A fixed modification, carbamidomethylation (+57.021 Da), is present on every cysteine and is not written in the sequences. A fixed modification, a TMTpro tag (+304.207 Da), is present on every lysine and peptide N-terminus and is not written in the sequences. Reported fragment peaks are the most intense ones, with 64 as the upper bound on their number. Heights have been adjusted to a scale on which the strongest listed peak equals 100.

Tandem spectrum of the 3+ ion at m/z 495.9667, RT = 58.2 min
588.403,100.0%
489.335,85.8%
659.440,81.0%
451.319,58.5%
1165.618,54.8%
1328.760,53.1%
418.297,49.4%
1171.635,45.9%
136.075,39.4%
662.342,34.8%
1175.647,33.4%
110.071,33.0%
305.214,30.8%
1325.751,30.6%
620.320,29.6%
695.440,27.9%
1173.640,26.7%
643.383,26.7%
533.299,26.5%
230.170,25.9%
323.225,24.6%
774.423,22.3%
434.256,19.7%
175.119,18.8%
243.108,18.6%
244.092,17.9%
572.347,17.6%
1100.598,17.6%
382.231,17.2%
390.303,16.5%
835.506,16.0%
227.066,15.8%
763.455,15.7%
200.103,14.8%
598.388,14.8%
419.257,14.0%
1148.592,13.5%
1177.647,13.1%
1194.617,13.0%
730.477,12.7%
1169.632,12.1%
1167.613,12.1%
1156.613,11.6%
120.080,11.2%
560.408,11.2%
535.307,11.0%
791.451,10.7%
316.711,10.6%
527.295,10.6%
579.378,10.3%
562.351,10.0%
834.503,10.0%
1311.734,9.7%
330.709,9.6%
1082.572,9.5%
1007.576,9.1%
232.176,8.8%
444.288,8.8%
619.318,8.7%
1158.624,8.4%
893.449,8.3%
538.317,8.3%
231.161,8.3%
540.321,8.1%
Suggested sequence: RQAMPFK
Reliability: high
PTMs: only the fixed ones | Theoretical neutral mass: 1484.8783 Da | Explained intensity: 17% | Cleavages seen: 5 of 6 | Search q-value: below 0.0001 | Observed mass: 1484.878 Da
Identified fragments:
588.403,100.0% = ?
489.335,85.8% = ?
659.440,81.0% = ?
451.319,58.5% = y1
1165.618,54.8% = ?
1328.760,53.1% = ?
418.297,49.4% = ?
1171.635,45.9% = ?
136.075,39.4% = ?
662.342,34.8% = ?
1175.647,33.4% = ?
110.071,33.0% = ?
305.214,30.8% = cleaved tag
1325.751,30.6% = ?
620.320,29.6% = ?
695.440,27.9% = y3
1173.640,26.7% = ?
643.383,26.7% = b3-NH3
533.299,26.5% = ?
230.170,25.9% = ?
323.225,24.6% = ?
774.423,22.3% = b4-NH3
434.256,19.7% = ?
175.119,18.8% = ?
243.108,18.6% = ?
244.092,17.9% = ?
572.347,17.6% = b2-NH3
1100.598,17.6% = ?
382.231,17.2% = ?
390.303,16.5% = ?
835.506,16.0% = ?
227.066,15.8% = ?
763.455,15.7% = a4
200.103,14.8% = ?
598.388,14.8% = y2
419.257,14.0% = ?
1148.592,13.5% = ?
1177.647,13.1% = ?
1194.617,13.0% = ?
730.477,12.7% = ?
1169.632,12.1% = ?
1167.613,12.1% = ?
1156.613,11.6% = ?
120.080,11.2% = imm F
560.408,11.2% = ?
535.307,11.0% = ?
791.451,10.7% = b4
316.711,10.6% = ?
527.295,10.6% = ?
579.378,10.3% = ?
562.351,10.0% = ?
834.503,10.0% = ?
1311.734,9.7% = ?
330.709,9.6% = b3++
1082.572,9.5% = ?
1007.576,9.1% = ?
232.176,8.8% = ?
444.288,8.8% = ?
619.318,8.7% = ?
1158.624,8.4% = ?
893.449,8.3% = ?
538.317,8.3% = ?
231.161,8.3% = b1++
540.321,8.1% = ?

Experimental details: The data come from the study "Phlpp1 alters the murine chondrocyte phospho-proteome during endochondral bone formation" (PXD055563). The sample was prepared from Mus musculus. Recorded for this sample: material: chondrocytes; extract: total protein (unenriched); fraction: 05. Enzyme: trypsin. The mass spectrometer was Orbitrap Fusion Lumos.